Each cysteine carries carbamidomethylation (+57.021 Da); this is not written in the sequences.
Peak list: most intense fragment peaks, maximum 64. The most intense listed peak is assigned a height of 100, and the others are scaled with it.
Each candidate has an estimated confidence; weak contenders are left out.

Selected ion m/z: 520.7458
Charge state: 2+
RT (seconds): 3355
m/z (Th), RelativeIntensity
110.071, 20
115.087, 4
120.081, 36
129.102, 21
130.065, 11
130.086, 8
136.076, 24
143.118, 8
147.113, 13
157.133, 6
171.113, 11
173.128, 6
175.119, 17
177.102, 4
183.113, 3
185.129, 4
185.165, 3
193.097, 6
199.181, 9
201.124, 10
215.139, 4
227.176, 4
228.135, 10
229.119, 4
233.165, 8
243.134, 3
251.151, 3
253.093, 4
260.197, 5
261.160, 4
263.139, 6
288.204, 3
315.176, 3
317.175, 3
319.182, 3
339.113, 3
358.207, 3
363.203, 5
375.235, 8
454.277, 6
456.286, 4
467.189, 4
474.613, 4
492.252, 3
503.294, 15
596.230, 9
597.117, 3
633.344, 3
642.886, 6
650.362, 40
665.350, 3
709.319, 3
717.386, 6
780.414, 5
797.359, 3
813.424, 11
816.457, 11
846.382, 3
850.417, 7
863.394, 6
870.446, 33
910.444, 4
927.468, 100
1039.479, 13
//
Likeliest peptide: HDEAFFFK
ID confidence: 75%
Other contenders: something else, probability 25%
Observed mass: 1039.477 Da
Assignments:
* 110.071 = H immonium
* 120.081 = F immonium
* 129.102 = y_1-H2O
* 130.086 = y_1-NH3
* 147.113 = y_1
* 253.093 = b_2

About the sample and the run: The enzyme used for digestion was trypsin. Instrument for these spectra: Orbitrap Exploris 480.